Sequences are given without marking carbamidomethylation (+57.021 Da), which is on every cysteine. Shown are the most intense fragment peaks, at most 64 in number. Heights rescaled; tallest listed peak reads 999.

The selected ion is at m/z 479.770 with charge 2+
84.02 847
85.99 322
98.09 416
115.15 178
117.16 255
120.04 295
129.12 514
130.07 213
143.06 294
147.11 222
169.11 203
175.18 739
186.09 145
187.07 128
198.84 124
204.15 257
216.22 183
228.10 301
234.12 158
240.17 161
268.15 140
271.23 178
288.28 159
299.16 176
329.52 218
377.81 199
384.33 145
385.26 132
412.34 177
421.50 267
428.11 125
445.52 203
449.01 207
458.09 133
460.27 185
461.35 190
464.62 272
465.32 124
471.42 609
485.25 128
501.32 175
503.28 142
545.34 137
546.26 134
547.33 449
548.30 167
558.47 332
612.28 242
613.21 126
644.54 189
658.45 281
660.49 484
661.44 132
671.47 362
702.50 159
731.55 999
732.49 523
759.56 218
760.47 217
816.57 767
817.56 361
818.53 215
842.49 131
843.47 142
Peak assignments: y1 +R (175.18) | y2 +L (288.28) | y7 (731.55) | b2 +QV (228.10) | b5 +GTD (501.32) | b6 +G (558.47) | b7 +L (671.47) | y3-NH3 (384.33) | b3-NH3 (268.15) | y7 isotope (732.49)
Putative IDs: {"QVGTDGLLR": "70%"}
Observed mass: 957.525 Da

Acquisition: Protease used: trypsin. The peptides were measured on Orbitrap Eclipse. Fragment m/z values are accurate only to about 0.5.